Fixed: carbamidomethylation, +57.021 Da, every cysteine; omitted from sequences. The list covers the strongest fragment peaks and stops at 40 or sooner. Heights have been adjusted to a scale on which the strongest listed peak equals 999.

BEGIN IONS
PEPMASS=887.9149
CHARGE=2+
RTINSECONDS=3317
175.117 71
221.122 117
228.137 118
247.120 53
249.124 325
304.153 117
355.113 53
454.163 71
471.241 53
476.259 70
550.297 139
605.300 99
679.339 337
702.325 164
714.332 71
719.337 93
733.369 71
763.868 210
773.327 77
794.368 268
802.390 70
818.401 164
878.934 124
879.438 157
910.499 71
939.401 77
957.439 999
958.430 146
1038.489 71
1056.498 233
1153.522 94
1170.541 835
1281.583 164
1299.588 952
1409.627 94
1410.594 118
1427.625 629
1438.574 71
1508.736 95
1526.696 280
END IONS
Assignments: y(1) 175.117; y(4) 550.297; y(5) 679.339; y(6) 794.368; y(7) 957.439; y(8) 1056.498; y(9) 1170.541; y(10) 1299.588; y(11) 1427.625; y(11)^2 714.332; y(12) 1526.696; y(12)^2 763.868; b(2) 249.124; b(4) 476.259; b(5) 605.300; b(6) 719.337; b(7) 818.401; y(8)-H2O 1038.489; y(9)-NH3 1153.522; y(10)-H2O 1281.583; y(11)-H2O 1409.627; y(11)-NH3 1410.594
Shortlist:
  TFVQENVYDEFVER - 99%
Modified residues: none
Formula: C80H115N19O27
Theoretical neutral mass: 1773.8210 Da
Precursor error: -3.2 ppm
Backbone bonds with an ion: 10 of 13
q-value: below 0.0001
Neutral mass: 1773.815 Da
Residues whose order the peaks leave open: T1-F2, F11-E13

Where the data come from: Sample source (organism): Mus musculus. The peptides result from digestion with trypsin. The measurements were made on TripleTOF 5600.